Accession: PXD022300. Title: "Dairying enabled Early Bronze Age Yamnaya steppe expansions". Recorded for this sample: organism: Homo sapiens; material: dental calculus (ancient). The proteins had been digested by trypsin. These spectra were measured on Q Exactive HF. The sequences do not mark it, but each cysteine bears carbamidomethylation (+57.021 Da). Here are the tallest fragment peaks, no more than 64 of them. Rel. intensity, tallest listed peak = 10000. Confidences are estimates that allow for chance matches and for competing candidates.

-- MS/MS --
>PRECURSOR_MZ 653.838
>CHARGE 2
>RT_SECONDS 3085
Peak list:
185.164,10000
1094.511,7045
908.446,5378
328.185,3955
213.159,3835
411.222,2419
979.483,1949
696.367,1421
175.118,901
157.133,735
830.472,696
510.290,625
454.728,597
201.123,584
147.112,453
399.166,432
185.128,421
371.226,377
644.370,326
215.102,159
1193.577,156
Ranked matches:
#1 LVDAPDWVTYK | near certain, 99%
Molecular formula: C62H91N13O18
Explained intensity: 92%
Backbone bonds with an ion: 8 of 10
Neutral mass: 1305.661 Da
Ion assignments:
147.112 → y1+ +K
411.222 → y3+ +TY
510.290 → y4+ +V
696.367 → y5+ +W
908.446 → y7+ +PD
454.728 → y7++
979.483 → y8+ +A
1094.511 → y9+ +D
1193.577 → y10+ +V
213.159 → b2+ +LV
328.185 → b3+ +D
185.164 → a2+
201.123 → int. VT
215.102 → int. VD
399.166 → int. PDW